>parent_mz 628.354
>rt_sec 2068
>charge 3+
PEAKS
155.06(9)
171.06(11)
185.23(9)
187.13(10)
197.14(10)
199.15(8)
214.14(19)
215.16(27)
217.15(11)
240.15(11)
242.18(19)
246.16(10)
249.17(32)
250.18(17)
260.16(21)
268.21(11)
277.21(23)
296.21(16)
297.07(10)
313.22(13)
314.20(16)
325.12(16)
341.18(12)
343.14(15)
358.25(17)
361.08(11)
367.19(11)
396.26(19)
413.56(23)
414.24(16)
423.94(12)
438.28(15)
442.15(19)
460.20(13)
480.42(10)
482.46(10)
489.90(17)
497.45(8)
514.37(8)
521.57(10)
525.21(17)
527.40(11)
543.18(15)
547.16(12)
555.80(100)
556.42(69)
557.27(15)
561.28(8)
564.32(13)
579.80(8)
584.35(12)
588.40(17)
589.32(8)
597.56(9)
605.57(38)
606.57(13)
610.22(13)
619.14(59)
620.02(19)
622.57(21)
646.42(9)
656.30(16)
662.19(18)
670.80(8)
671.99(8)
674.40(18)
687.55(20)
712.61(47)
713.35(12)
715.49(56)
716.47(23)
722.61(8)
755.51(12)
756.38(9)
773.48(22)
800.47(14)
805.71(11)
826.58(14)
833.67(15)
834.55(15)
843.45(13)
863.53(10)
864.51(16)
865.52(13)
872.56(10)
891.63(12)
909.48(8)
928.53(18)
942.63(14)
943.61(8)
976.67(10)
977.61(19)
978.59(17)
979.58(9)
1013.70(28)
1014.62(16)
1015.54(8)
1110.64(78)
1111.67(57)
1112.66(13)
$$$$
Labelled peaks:
* 260.16 = y2+ +LK
* 715.49 = y6+
* 843.45 = y7+ +Q
* 1013.70 = y9+ +GI
* 1110.64 = y10+ +P
* 555.80 = y10++
* 605.57 = y11++ +V
* 662.19 = y12++ +I
* 712.61 = y13++ +T
* 805.71 = y15++ +SV
* 891.63 = y17++ +N(+0.98)G
* 217.15 = b2+ +TN(+0.98)
* 361.08 = b4+ +GS
* 460.20 = b5+ +V
* 561.28 = b6+ +T
* 674.40 = b7+ +I
* 773.48 = b8+ +V
* 199.15 = b2-H2O+
* 343.14 = b4-H2O+
* 246.16 = a3+
* 622.57 = precursor-H2O+++
* 716.47 = y6+ isotope
* 1014.62 = y9+ isotope
* 1111.67 = y10+ isotope
Potential peptides:
- TN(+0.98)GSVTIVPGIQPTKELK, probability 98%
PTMs: deamidation on N2
Formula: C83H143N21O28
Monoisotopic mass: 1882.0411 Da
Explained intensity: 37%
Cleavages seen: 12 of 17
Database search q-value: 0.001
Source protein: Cellulosome anchoring protein cohesin region (Ccel_0728, B8I7V0)
Residues the ladder does not order: G10-I11, P13-E16, L17-K18

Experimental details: Digested with trypsin. Note that the data were acquired on LTQ Orbitrap Elite with HCD fragmentation. Fragment masses are of low resolution, good to about 0.5 m/z.